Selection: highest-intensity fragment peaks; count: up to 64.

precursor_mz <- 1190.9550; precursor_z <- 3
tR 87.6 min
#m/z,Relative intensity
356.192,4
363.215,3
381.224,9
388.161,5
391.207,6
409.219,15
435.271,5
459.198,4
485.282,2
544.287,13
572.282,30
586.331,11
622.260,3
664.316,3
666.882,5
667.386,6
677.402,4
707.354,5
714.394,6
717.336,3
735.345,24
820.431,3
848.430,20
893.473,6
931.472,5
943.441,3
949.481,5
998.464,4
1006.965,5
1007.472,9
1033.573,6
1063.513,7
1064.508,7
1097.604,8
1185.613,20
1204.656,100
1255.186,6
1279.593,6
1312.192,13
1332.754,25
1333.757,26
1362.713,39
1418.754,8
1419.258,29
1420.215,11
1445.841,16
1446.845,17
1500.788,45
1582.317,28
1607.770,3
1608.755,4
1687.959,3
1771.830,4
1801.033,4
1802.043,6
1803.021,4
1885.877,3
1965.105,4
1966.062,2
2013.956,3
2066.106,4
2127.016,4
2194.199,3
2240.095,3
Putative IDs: {"IASHYYITNDTVQTYNQLLKPTLSEIELFR": "99%"}
Molecular formula: C163H252N40O50; Theoretical neutral mass: 3569.8406 Da; Precursor error: +0.7 ppm; Intensity explained: 60%; Bonds covered: 16 of 29; Species: Mus musculus; Precursor neutral mass: 3569.843 Da
Peak labels:
| m/z | ion |
|---|---|
| 356.192 | int NQL |
| 381.224 | a4 |
| 388.161 | int SHY |
| 391.207 | b4-H2O |
| 409.219 | b4 |
| 435.271 | y3 |
| 459.198 | int ASHY |
| 544.287 | a5 |
| 572.282 | b5 |
| 666.882 | y11++ |
| 667.386 | y11++ iso1 |
| 677.402 | y5 |
| 707.354 | a6 |
| 717.336 | b6-H2O |
| 735.345 | b6 |
| 820.431 | a7 |
| 848.430 | b7 |
| 893.473 | y7 |
| 931.472 | b8-H2O |
| 949.481 | b8 |
| 998.464 | b17-NH3++ |
| 1006.965 | b17++ |
| 1007.472 | b17++ iso1 |
| 1063.513 | b9 |
| 1064.508 | b9 iso1 |
| 1204.656 | y10 |
| 1279.593 | b11 |
| 1332.754 | y11 |
| 1333.757 | y11 iso1 |
| 1418.754 | y24++ |
| 1445.841 | y12 |
| 1446.845 | y12 iso1 |
| 1607.770 | b14 |
| 1801.033 | y15 |
| 1802.043 | y15 iso1 |

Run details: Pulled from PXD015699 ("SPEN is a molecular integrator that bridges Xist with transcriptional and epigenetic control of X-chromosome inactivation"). Species sampled: Mus musculus. Recorded for this sample: material: nuclear extract; extract: GFP-trap immunoprecipitate. The proteins had been digested by trypsin. The mass spectrometer used was Q Exactive HF-X, with HCD as the fragmentation method.